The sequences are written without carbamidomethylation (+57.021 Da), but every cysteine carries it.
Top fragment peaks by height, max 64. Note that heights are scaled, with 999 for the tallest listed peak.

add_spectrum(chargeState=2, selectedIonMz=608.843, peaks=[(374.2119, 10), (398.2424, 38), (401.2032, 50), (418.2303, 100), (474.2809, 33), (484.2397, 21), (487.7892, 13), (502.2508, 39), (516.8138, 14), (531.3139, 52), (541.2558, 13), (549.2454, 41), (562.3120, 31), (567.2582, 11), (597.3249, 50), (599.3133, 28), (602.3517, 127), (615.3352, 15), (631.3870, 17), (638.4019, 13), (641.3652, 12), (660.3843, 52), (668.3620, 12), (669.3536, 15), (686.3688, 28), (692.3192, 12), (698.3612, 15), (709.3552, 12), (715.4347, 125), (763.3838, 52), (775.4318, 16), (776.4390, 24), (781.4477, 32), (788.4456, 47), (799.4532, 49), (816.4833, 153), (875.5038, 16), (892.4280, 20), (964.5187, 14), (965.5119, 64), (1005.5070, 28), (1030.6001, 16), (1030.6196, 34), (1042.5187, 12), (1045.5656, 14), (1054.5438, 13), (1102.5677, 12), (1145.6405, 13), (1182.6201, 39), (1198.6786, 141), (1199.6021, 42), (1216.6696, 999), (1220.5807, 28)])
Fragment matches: 418.2303: y4, 531.3139: y5 +L, 602.3517: y6 +A, 715.4347: y7 +I, 816.4833: y8 +T, 1030.6196: y9 +K[+86.0368], 1145.6405: y10 +D, 401.2032: b3 +ADK[+86.0368], 502.2508: b4 +T, 615.3352: b5 +I, 686.3688: b6 +A, 799.4532: b7 +L, 484.2397: b4-H2O, 597.3249: b5-H2O, 668.3620: b6-H2O, 781.4477: b7-H2O
First choice: ADK[+86.0368]TIALPSSK - 90%
Mods: hydroxyisobutyrylation on K3; Chemical formula: C53H93N13O19; Calculated monoisotopic mass: 1215.6711 Da; Intensity explained: 31%; Protein: WASH complex subunit 2 (Washc2, Q6PGL7); Neutral mass: 1215.671 Da; Residues the ladder does not order: P8-K11

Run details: The origin of the sample is Mus musculus. Sample conditions: material: kidney. Protease: trypsin. MS used: timsTOF Pro. Peaks come from MaxQuant's processed lists, in which most multiply charged fragments are given as 1+.